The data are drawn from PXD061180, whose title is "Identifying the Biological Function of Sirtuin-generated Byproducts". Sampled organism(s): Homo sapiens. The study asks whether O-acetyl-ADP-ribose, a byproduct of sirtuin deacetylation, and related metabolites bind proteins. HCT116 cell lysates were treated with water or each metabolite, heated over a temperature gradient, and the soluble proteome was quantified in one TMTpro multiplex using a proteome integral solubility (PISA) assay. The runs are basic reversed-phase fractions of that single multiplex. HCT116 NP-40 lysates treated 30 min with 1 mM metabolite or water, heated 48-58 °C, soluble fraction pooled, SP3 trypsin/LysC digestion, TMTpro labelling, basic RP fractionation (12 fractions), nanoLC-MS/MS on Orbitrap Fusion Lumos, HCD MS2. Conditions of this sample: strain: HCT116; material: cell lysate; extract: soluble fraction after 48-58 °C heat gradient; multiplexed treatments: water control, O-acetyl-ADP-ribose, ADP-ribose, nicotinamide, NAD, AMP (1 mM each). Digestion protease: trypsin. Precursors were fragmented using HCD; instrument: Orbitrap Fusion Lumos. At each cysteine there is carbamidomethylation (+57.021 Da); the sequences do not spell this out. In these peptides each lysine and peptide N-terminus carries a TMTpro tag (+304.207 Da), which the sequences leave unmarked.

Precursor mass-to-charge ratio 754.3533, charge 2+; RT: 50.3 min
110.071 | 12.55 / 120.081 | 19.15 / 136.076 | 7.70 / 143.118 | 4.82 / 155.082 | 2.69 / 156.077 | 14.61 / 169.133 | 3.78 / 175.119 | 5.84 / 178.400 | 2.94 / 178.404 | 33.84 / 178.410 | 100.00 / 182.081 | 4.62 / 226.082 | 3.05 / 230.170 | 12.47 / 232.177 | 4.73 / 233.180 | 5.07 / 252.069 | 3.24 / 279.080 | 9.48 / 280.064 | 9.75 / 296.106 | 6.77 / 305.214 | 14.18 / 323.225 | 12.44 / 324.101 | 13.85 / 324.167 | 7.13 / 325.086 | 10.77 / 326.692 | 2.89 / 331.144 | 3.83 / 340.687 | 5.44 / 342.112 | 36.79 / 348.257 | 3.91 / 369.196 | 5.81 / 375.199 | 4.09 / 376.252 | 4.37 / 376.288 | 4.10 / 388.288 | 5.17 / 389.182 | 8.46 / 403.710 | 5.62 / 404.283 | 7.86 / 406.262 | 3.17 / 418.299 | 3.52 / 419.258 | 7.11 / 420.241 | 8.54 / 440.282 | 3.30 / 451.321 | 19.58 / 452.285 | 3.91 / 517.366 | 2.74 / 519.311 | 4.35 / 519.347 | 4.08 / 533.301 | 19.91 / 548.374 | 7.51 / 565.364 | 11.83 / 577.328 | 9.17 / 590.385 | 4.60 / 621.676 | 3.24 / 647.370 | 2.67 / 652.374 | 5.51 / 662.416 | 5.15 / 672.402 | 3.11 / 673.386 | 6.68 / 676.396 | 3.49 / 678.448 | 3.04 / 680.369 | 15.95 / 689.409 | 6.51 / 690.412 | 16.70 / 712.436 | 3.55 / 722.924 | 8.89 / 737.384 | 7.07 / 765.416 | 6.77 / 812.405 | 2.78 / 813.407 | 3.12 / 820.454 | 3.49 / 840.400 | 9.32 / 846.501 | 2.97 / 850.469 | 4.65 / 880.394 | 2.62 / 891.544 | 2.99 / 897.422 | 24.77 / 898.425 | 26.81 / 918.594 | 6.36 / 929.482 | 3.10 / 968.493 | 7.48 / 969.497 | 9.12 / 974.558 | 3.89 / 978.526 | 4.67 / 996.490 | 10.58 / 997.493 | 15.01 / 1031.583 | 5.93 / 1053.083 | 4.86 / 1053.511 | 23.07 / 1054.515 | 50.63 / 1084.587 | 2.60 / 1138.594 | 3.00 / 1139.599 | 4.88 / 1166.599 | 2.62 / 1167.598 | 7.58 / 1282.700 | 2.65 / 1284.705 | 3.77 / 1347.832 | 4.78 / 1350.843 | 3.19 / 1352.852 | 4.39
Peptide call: NNFCGVGICY
Match confidence: almost certain
Runners-up: none close
Modified residues: only the fixed ones
Formula: C59[13C]7H99N15[15N]2O19S2
Intensity explained: 30%
Precursor neutral mass: 1506.692 Da
Termini: one end was not made by the enzyme
Fragment annotation: y1 182.081, y2 342.112, b1 419.258, b2 533.301, b3 680.369, b4 840.400, b5 897.422, b6 996.490, b7 1053.511, b8 1166.599, y2-H2O 324.101, b5-NH3 880.394, a3 652.374, a4 812.405, a6 968.493, a8 1138.594, internal-GIC 331.144, imm. F 120.081, imm. Y 136.076, intact tag 305.214, b5 13C 898.425, a6 13C 969.497